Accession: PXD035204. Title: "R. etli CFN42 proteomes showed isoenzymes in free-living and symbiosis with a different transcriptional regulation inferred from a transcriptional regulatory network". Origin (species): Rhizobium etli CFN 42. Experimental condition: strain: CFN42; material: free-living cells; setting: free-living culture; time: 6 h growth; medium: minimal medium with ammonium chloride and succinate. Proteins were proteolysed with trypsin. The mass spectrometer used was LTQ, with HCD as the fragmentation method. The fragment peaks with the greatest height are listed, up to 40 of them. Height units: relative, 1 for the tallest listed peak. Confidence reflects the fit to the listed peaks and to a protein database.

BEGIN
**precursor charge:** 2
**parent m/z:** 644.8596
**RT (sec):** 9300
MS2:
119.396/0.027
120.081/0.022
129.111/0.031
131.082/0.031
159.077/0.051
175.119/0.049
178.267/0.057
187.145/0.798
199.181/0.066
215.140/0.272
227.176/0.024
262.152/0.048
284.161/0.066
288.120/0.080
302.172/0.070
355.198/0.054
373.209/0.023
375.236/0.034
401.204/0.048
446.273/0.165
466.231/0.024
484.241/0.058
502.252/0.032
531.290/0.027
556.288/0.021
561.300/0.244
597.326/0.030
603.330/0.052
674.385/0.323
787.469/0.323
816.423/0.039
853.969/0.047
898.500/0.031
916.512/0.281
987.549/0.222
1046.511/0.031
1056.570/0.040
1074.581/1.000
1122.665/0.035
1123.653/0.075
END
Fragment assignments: 175.12 (y1 +R), 262.15 (y2 +S), 375.24 (y3 +L), 446.27 (y4 +A), 561.30 (y5 +D), 674.39 (y6 +I), 787.47 (y7 +L), 916.51 (y8 +E), 987.55 (y9 +A), 1074.58 (y10 +S), 215.14 (b2 +TL), 302.17 (b3 +S), 373.21 (b4 +A), 502.25 (b5 +E), 898.50 (y8-H2O), 1056.57 (y10-H2O), 284.16 (b3-H2O), 355.20 (b4-H2O), 484.24 (b5-H2O), 597.33 (b6-H2O), 187.15 (a2), 131.08 (internal SA-CO), 159.08 (internal SA), 199.18 (internal LI-CO), 227.18 (internal LI), 288.12 (internal SAE), 401.20 (internal LSAE)
Peptide: TLSAELIDALSR
Match probability: 99%
Protein: Serine--tRNA ligase (serS, Q2K967)
Residues: 93-104
Protein's organism: Rhizobium etli
Observed mass: 1287.705 Da
Order not shown by the fragments: T1-L2